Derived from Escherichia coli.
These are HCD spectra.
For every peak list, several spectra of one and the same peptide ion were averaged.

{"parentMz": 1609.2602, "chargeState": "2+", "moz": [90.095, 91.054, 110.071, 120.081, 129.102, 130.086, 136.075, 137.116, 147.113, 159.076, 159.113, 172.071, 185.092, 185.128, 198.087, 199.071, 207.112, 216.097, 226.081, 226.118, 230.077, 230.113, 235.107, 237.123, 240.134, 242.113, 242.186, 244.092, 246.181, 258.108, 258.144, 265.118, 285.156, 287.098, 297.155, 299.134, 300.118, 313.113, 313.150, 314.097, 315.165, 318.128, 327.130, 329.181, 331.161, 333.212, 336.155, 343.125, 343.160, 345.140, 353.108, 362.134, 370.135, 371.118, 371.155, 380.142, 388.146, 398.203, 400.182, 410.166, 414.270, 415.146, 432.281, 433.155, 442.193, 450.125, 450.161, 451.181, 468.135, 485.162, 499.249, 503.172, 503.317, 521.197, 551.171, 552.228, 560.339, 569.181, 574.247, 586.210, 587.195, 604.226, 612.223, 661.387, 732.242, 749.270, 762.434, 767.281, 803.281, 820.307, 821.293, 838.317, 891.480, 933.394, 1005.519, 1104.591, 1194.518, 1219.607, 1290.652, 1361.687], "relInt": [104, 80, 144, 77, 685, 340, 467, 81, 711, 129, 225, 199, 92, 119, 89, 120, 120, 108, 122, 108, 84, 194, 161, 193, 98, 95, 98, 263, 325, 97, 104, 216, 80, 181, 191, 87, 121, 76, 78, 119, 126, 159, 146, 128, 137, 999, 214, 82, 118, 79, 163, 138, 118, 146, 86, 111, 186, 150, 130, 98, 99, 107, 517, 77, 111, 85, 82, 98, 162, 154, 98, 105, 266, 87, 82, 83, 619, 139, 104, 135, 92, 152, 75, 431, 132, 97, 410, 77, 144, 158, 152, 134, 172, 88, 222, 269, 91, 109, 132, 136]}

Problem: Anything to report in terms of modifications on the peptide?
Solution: No modifications to list.

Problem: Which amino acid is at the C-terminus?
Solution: Lysine, K.

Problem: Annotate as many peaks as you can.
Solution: y3 = 333.212; y1 = 147.113; y1-H2O = 129.102; y6 = 560.339; y4 = 432.281; Imm-Y = 136.075; y7 = 661.387; y8 = 762.434; y1-NH3 = 130.086; y2 = 246.181; y11 = 1104.591; y5 = 503.317; int NE = 244.092; y10 = 1005.519; int TY = 265.118; int TYA = 336.155; b2 = 172.071; int TGA = 230.113; int TY-CO = 237.123; b4 = 388.146; b3 = 287.098; y9 = 891.480; int YA = 235.107; int TDT = 318.128; b8-H2O = 820.307; b5-H2O = 485.162; b8-NH3 = 821.293; b6 = 604.226; int NET-H2O = 327.130; b4-NH3 = 371.118; int DTY-H2O = 362.134; int TTGA = 331.161; y14 = 1361.687; b6-H2O = 586.210; b8 = 838.317; y13 = 1290.652; int ADVN = 400.182; int TG = 159.076; int TGAV = 329.181; int GAVS = 315.165; int NE-H2O = 226.081; int TDT-H2O = 300.118; int YA-CO = 207.112; int AL = 185.128; int VNE = 343.160; b4-H2O = 370.135; int DTY = 380.142; y12 = 1219.607; int TN = 216.097; b5 = 503.172; int AVS = 258.144; y4-H2O = 414.270; int DTYA = 451.181; int LK = 242.186; int AVS-H2O = 240.134; int AAD = 258.108; b7-H2O = 749.270; b6-NH3 = 587.195; b11 = 1194.518; int TN-H2O = 198.087; b9-H2O = 933.394; int ND = 230.077; int GNL = 285.156; int NET = 345.140; b7 = 767.281; int DTDT = 433.155

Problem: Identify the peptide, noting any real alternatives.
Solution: GNDTDTYALKDTNGNLYAADVNETTGAVSVK (secure, 99%)

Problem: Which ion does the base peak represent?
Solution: m/z 333.212 is assigned as y3, that is, the last 3 residues (SVK), charge 1+.

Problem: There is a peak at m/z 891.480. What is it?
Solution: m/z 891.480 is due to y9, that is, the last 9 residues (ETTGAVSVK), charge 1+.

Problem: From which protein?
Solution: Flagellin (fliC, P04949), residues 312 to 342.

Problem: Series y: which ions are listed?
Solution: y1, y2, y3, y4, y5, y6, y7, y8, y9, y10, y11, y12, y13 and y14.